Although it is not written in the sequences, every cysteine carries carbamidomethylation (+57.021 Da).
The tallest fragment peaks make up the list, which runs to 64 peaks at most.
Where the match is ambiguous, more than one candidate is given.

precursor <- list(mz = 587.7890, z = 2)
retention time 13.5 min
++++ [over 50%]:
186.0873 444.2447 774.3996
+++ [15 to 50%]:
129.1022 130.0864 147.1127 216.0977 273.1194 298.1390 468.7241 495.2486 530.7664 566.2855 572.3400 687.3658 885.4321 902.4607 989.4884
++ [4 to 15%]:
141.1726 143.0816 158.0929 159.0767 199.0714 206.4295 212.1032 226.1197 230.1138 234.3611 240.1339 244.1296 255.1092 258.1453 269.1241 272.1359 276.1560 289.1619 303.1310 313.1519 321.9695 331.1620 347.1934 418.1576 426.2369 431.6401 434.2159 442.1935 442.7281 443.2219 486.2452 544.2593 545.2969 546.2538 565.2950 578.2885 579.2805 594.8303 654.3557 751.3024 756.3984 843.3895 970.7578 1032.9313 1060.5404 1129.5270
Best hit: (carb)-AASQSDKPAEK
Conf.: 0.99
Calculated mass: 1173.5626 Da
Bond coverage: 10 of 10
Protein: Ena/VASP-like protein (EVL, Q9UI08)
Taxon: Homo sapiens
Order not fixed by the main ion series: none
Matched peaks: 129.10 is y1-H2O; 130.09 is y1-NH3; 147.11 is y1; 158.09 is a2; 159.08 is int(AS); 186.09 is b2; 216.10 is int(SQ); 244.13 is int(DK); 255.11 is b3-H2O; 258.15 is y2-H2O; 273.12 is b3; 276.16 is y2; 298.14 is int(PAE); 303.13 is int(SQS); 313.15 is int(SDK-H2O); 331.16 is int(SDK); 347.19 is y3; 418.16 is int(SQSD); 426.24 is y4-H2O; 442.73 is y8-H2O^2; 443.22 is y8-NH3^2; 444.24 is y4; 486.25 is y9-H2O^2; 495.25 is y9^2; 530.77 is y10^2; 572.34 is y5; 579.28 is prec-NH3^2; 687.37 is y6; 774.40 is y7; 885.43 is y8-NH3; 902.46 is y8; 989.49 is y9

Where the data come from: Species: Homo sapiens. Experimental condition: clinical group: histologically normal; time: adult; material: monocytes; extract: basic reversed-phase peptide fractionation; method: basic reversed-phase fractionation, LTQ Orbitrap Elite; fraction: 22. Peptides were generated by digestion with trypsin. Fragmentation was carried out by HCD.